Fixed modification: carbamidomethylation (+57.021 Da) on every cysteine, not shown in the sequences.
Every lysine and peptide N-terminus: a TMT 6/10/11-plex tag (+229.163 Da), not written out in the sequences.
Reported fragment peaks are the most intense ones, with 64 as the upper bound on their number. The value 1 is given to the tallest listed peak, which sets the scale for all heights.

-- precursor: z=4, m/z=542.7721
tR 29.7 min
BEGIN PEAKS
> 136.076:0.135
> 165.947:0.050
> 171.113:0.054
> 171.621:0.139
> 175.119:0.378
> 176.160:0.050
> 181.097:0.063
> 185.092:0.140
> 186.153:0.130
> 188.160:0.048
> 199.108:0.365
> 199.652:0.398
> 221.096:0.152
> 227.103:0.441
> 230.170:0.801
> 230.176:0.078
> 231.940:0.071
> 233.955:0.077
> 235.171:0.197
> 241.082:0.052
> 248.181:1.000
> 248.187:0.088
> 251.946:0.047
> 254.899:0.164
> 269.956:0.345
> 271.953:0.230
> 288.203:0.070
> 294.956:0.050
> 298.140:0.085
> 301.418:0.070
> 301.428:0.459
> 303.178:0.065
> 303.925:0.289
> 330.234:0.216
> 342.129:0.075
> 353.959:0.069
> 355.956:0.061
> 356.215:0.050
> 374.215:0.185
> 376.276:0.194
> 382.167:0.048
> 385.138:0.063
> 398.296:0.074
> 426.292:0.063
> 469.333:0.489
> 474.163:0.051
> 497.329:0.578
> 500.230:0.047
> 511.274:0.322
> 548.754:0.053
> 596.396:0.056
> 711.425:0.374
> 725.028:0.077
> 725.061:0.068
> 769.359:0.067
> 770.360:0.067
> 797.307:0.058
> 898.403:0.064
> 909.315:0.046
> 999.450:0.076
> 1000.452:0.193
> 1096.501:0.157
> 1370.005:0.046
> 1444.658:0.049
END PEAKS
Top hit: M(ox)LAVDPEAPTEEEHAQR
Match confidence: probable, 90%
Modified residues: oxidation on M1; Molecular formula: C88[13C]4H147N24[15N]O33S; Calculated monoisotopic mass: 2167.0418 Da; Precursor mass error: +8.0 ppm; Matched intensity: 30%; Bond coverage: 8 of 16; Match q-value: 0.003; Source protein: Inositol-trisphosphate 3-kinase A (Itpka, Q8R071); Order not shown by the fragments: M1-A8
Peak annotations:
BEGIN PEAKS
> 136.076:0.135 "n/a"
> 165.947:0.050 "n/a"
> 171.113:0.054 "n/a"
> 171.621:0.139 "n/a"
> 175.119:0.378 "y1"
> 176.160:0.050 "n/a"
> 181.097:0.063 "n/a"
> 185.092:0.140 "n/a"
> 186.153:0.130 "n/a"
> 188.160:0.048 "n/a"
> 199.108:0.365 "n/a"
> 199.652:0.398 "n/a"
> 221.096:0.152 "n/a"
> 227.103:0.441 "n/a"
> 230.170:0.801 "cleaved tag"
> 230.176:0.078 "n/a"
> 231.940:0.071 "n/a"
> 233.955:0.077 "n/a"
> 235.171:0.197 "n/a"
> 241.082:0.052 "n/a"
> 248.181:1.000 "n/a"
> 248.187:0.088 "n/a"
> 251.946:0.047 "n/a"
> 254.899:0.164 "n/a"
> 269.956:0.345 "n/a"
> 271.953:0.230 "n/a"
> 288.203:0.070 "n/a"
> 294.956:0.050 "n/a"
> 298.140:0.085 "n/a"
> 301.418:0.070 "n/a"
> 301.428:0.459 "n/a"
> 303.178:0.065 "y2"
> 303.925:0.289 "n/a"
> 330.234:0.216 "n/a"
> 342.129:0.075 "n/a"
> 353.959:0.069 "n/a"
> 355.956:0.061 "n/a"
> 356.215:0.050 "n/a"
> 374.215:0.185 "y3"
> 376.276:0.194 "n/a"
> 382.167:0.048 "n/a"
> 385.138:0.063 "n/a"
> 398.296:0.074 "n/a"
> 426.292:0.063 "b2-CH4SO"
> 469.333:0.489 "n/a"
> 474.163:0.051 "n/a"
> 497.329:0.578 "b3-CH4SO"
> 500.230:0.047 "y8^2+"
> 511.274:0.322 "y4"
> 548.754:0.053 "y9^2+"
> 596.396:0.056 "b4-CH4SO"
> 711.425:0.374 "b5-CH4SO"
> 725.028:0.077 "n/a"
> 725.061:0.068 "n/a"
> 769.359:0.067 "y6"
> 770.360:0.067 "n/a"
> 797.307:0.058 "n/a"
> 898.403:0.064 "y7"
> 909.315:0.046 "n/a"
> 999.450:0.076 "y8"
> 1000.452:0.193 "n/a"
> 1096.501:0.157 "y9"
> 1370.005:0.046 "n/a"
> 1444.658:0.049 "n/a"
END PEAKS

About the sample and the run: Species: Mus musculus. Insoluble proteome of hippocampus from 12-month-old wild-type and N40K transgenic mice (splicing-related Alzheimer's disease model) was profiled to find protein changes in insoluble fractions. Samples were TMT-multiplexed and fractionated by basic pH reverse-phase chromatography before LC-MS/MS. Conditions of this sample: run type: fraction series; material: hippocampus; time: 12 months of age; extract: RIPA-insoluble fraction (8 M urea, 2% SDS); tmt mix: wild type and N40K transgenic; fraction: 25. Protease for the digest: trypsin. Instrument and fragmentation method: Q Exactive HF, HCD.